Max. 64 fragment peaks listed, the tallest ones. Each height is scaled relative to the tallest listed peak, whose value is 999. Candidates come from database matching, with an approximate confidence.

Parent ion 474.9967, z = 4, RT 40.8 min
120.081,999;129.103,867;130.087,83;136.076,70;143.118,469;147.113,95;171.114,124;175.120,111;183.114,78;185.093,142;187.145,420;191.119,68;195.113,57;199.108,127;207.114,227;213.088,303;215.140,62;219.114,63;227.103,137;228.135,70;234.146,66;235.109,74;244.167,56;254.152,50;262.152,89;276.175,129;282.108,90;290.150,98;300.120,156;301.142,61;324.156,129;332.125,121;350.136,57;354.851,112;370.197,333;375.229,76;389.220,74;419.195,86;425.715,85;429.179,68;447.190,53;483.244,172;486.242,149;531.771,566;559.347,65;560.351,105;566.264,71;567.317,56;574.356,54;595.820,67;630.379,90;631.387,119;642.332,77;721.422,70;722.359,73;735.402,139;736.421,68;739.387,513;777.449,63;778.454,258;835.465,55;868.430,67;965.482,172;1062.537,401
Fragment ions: 175.120 -> y1 +R | 262.152 -> y2 +S | 486.242 -> y4 +SH | 642.332 -> y5 +K[+27.9949] | 739.387 -> y6 +P | 370.197 -> y6^2 | 868.430 -> y7 +E | 290.150 -> y7^3 | 965.482 -> y8 +P | 483.244 -> y8^2 | 1062.537 -> y9 +P | 531.771 -> y9^2 | 354.851 -> y9^3 | 595.820 -> y10^2 +K | 722.359 -> y6-NH3 | 425.715 -> y7-H2O^2 | 185.093 -> internal PD-CO | 195.113 -> internal PP | 199.108 -> internal PE-CO | 207.114 -> internal SF-CO | 213.088 -> internal PD | 227.103 -> internal PE | 235.109 -> internal SF | 254.152 -> internal PK[+27.9949] | 282.108 -> internal PDS-H2O | 300.120 -> internal PDS | 324.156 -> internal PPE | 332.125 -> internal DSF-H2O | 350.136 -> internal DSF | 447.190 -> internal PDSF | 120.081 -> immonium F
Best hit: LPDSFFKPPEPK[+27.9949]SHSR
Confidence in the match: 0.90
PTMs: formylation on K12; Elemental formula: C87H129N23O25; Monoisotopic mass: 1895.9530 Da; Precursor mass error: +2.5 ppm; Intensity explained: 57%; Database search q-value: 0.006; Source protein: Transcriptional coactivator YAP1 (YAP1, P46937); Position in protein: 91-106; Protein's organism: Homo sapiens; Order not fixed by the main ion series: L1-F6, S13-H14

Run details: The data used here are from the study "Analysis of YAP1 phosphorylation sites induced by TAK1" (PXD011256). The material is from Homo sapiens. Recorded for this sample: strain: HEK293T; material: cells; genotype: Flag-YAP with HA-TAK1 kinase-dead overexpression; extract: anti-Flag immunoprecipitate (YAP). Peptides were generated by digestion with trypsin. The instrument in this experiment was LTQ Orbitrap Elite; ions were fragmented by HCD.